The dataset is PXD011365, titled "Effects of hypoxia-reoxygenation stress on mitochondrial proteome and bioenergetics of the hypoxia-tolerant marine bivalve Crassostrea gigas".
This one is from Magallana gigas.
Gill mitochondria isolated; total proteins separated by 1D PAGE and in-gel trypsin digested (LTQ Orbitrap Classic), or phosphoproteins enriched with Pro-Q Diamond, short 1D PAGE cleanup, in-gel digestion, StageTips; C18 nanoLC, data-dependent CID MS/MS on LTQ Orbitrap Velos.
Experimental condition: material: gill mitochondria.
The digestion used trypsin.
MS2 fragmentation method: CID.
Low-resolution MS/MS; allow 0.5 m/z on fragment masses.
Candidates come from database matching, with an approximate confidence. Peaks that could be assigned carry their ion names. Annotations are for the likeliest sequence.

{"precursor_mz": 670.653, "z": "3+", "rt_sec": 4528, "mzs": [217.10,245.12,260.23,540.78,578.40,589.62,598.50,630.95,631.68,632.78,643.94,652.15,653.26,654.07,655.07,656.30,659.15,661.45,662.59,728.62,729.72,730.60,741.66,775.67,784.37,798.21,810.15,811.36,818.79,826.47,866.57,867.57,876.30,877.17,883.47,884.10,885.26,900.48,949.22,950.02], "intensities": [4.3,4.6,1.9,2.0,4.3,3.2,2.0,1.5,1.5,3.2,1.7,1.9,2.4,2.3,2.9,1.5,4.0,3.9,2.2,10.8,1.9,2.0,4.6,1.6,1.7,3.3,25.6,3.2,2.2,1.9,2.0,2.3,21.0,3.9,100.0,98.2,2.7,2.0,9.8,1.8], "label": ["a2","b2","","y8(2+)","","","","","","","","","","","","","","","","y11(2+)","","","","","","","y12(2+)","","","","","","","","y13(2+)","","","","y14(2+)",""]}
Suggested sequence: LMFYMEDTEFEKLWK (99%)
Modified residues: none | Calculated mass: 2008.9315 Da | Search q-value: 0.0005 | Observed mass: 2008.937 Da | Order not fixed by the main ion series: M5-D7, T8-K15